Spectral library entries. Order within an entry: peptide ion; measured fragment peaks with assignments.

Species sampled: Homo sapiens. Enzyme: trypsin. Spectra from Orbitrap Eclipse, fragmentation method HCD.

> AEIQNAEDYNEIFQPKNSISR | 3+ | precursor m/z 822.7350
1189.669(20) y10;1134.076(14);1129.538(12);1104.524(17);1078.580(13);1077.564(37);1077.018(23) y18++;1076.576(62)
1068.509(32) y18-NH3++;1012.991(61) y17++;1004.479(13) y17-NH3++;955.972(41) y16++;951.452(23);929.518(26) y8;920.451(48) y15++;912.449(16)
857.395(19);856.942(11);855.927(35) y14++;848.419(11);847.436(12);839.377(16);837.411(23);801.460(100) y7
798.415(37) y13++;785.709(44);770.351(13);724.327(14);716.882(16) y12++;712.350(10);631.784(13);576.314(14) y5
508.249(12);314.172(12) b3;243.109(11) int. QN;242.150(30) int. IQ;201.087(56) b2;173.092(16) a2;151.213(13);120.081(11) immonium F
Assignment confidence: almost certain

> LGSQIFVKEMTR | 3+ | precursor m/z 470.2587
1023.575(9) y8;910.482(26) y7;812.499(7);763.416(17) y6;735.708(5);725.469(23);664.351(19) y5;648.845(18) y11++ iso1
648.344(13) y11++;639.336(9) y11-H2O++;619.835(12) y10++;612.384(21);587.617(7);536.252(13) y4;499.300(100);482.272(5)
461.778(44);329.181(14);311.171(12);279.349(4);273.122(6) int. GSQ;272.870(5);250.154(14);220.228(4)
216.098(11);198.086(9);175.118(9) y1;171.113(4) b2;162.250(4);114.431(4)
Assignment confidence: almost certain